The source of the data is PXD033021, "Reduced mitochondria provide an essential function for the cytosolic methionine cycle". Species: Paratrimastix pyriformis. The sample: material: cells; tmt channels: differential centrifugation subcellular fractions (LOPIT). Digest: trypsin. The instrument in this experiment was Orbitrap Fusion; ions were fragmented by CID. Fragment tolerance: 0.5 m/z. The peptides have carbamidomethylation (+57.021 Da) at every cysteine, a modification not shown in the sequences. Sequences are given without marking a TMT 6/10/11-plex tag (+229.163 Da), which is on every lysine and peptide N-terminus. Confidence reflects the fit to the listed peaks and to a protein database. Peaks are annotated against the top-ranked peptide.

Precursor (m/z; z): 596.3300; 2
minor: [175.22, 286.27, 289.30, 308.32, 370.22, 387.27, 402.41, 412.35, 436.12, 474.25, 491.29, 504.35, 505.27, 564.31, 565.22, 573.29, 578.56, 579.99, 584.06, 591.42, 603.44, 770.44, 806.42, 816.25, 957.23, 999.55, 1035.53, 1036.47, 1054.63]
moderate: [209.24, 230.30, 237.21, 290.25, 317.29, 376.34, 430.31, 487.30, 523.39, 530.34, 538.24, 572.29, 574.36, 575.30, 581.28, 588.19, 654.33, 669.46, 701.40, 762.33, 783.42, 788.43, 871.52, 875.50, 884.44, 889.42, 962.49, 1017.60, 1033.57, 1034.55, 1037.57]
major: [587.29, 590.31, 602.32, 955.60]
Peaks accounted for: y1 at 175.22, y4-H2O^2 at 237.21, a1 at 289.30, b1 at 317.29, y3-NH3 at 387.27, a2 at 402.41, b2-H2O at 412.35, b2 at 430.31, y4-NH3 at 474.25, b3 at 487.30, y4 at 491.29, y5-H2O at 572.29, a4 at 574.36, prec-H2O^2 at 587.29, y5 at 590.31, y5 iso1 at 591.42, b4 at 602.32, b4 iso1 at 603.44, b5 at 701.40, y7 at 762.33, b6-H2O at 770.44, b6 at 788.43, b7-H2O at 871.52, y8 at 875.50, b7 at 889.42, b8-H2O at 999.55, b8 at 1017.60
Peptide call: SLGDVSTQR
Assignment confidence: very high
Competing matches: none
Elemental formula: C46[13C]4H87N14[15N]O18
Theoretical neutral mass: 1190.6458 Da
Matched intensity: 61%
Cleavages seen: 8 of 8
Precursor neutral mass: 1190.645 Da